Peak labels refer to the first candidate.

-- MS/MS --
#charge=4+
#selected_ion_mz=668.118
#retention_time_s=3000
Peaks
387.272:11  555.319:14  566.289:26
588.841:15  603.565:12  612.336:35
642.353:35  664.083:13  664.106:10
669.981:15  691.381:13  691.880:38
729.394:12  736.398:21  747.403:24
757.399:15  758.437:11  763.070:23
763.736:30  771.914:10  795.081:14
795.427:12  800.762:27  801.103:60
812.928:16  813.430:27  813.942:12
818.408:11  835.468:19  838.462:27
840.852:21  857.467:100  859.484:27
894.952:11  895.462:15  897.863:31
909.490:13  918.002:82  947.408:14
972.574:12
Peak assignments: 857.467 is y23 3+ | 918.002 is y16 2+ | 801.103 is y21 3+ 13C | 691.880 is y12 2+ | 612.336 is y16 3+ | 642.353 is y11 2+ | 813.430 is y14 2+ 13C | 800.762 is y21 3+ | 859.484 is y7 | 838.462 is y22 3+ | 747.403 is y13-NH3 2+ | 763.070 is y20 3+ | 736.398 is b7 | 835.468 is b8 | 812.928 is y14 2+ | 555.319 is y9 2+ | 909.490 is y16-NH3 2+ | 729.394 is y19 3+ | 972.574 is y8 | 387.272 is y3 | 758.437 is y6 | 771.914 is b15-H2O 2+
Putative IDs:
1. VGLLTDHVPLNQVSSHLTEELIVR, near certain, 99%
Modifications: none; Monoisotopic mass: 2668.4548 Da; Share of listed intensity explained: 69%; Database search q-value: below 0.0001; Residues whose order the peaks leave open: D6-H7, P9-L10, N11-Q12, E19-L21, I22-R24

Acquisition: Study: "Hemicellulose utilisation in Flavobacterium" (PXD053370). The sample was sourced from Flavobacterium sp. F52. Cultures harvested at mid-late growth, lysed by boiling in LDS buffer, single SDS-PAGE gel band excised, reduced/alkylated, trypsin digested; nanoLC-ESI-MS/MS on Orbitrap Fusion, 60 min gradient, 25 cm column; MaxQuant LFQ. Recorded for this sample: strain: DSM2064 (UW101); material: whole cells; medium: minimal A medium with xyloglucan. The proteins had been digested by trypsin. The mass spectrometer used for acquisition was Orbitrap Fusion.